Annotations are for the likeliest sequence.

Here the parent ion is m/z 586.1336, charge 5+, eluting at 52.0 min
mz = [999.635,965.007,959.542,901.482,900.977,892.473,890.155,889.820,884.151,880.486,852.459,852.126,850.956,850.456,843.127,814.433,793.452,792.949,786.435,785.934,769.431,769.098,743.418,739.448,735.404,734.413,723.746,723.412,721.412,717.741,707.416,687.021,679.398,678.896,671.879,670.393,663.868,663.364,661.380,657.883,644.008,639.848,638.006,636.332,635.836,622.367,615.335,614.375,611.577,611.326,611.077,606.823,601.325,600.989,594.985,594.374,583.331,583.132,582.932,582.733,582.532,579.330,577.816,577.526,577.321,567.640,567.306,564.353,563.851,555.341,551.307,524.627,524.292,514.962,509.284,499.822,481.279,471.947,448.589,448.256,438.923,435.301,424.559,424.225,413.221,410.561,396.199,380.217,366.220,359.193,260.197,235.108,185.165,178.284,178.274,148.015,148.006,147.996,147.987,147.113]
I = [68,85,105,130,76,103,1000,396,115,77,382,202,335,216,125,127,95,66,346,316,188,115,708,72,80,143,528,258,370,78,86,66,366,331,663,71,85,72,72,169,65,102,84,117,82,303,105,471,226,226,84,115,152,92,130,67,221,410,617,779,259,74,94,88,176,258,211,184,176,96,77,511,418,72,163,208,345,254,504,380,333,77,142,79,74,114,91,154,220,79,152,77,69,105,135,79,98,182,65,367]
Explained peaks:
* 147.113 = y1
* 260.197 = y2
* 380.217 = b6 2+
* 396.199 = b3
* 410.561 = b9 3+
* 435.301 = y7 2+
* 448.256 = b10 3+
* 448.589 = b10 3+ 13C
* 481.279 = b11 3+
* 499.822 = y8 2+
* 509.284 = b4
* 524.292 = b12 3+
* 524.627 = b12 3+ 13C
* 551.307 = b8 2+
* 555.341 = y9-NH3 2+
* 563.851 = y9 2+
* 564.353 = y9 2+ 13C
* 567.306 = b13 3+
* 567.640 = b13 3+ 13C
* 582.532 = p-H2O 5+
* 582.733 = p-NH3 5+
* 582.932 = p-NH3 5+ 13C
* 583.132 = p-NH3 5+ 13C2
* 583.331 = p-NH3 5+ 13C3
* 594.374 = a5
* 600.989 = b14 3+
* 601.325 = b14 3+ 13C
* 606.823 = b9-NH3 2+
* 614.375 = y10 2+
* 615.335 = b9 2+
* 622.367 = b5
* 661.380 = y16 3+
* 663.364 = b10-NH3 2+
* 663.868 = b10-NH3 2+ 13C
* 671.879 = b10 2+
* 678.896 = y11 2+
* 679.398 = y11 2+ 13C
* 721.412 = b11 2+
* 723.412 = y17 3+
* 723.746 = y17 3+ 13C
* 734.413 = y12-H2O 2+
* 743.418 = y12 2+
* 769.098 = y18 3+
* 769.431 = y18 3+ 13C
* 785.934 = b12 2+
* 786.435 = b12 2+ 13C
* 792.949 = y13 2+
* 793.452 = y13 2+ 13C
* 814.433 = b19 3+
* 850.456 = b13 2+
* 850.956 = b13 2+ 13C
* 852.126 = b20 3+
* 852.459 = b20 3+ 13C
* 889.820 = b21 3+
* 890.155 = b21 3+ 13C
* 892.473 = b14-NH3 2+
* 900.977 = b14 2+
* 901.482 = b14 2+ 13C
* 965.007 = b15 2+
Assignment: (pyro)-QQRILHWRQLVEETQEQVRLLIK (99%)
PTMs: cyclisation to pyroglutamate on the N-terminus
Molecular formula: C131H216N40O36
Precursor error: +0.5 ppm
Explained intensity: 77%
Bond coverage: 18 of 22
Protein match: HAUS augmin-like complex subunit 5 (HAUS5, O94927)
Residues: 383-405
Taxon: Homo sapiens
Precursor neutral mass: 2925.632 Da
Order taken from the database: Q1-R3, Q17-R19

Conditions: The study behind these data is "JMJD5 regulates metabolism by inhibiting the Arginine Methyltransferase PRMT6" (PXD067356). Species listed for the study: Homo sapiens and Mus musculus. Conditions of this sample: genotype: JMJD5 catalytically dead mutant. Protease for the digest: trypsin. The peptide ions were fragmented by HCD; the mass spectrometer was Orbitrap Fusion Lumos.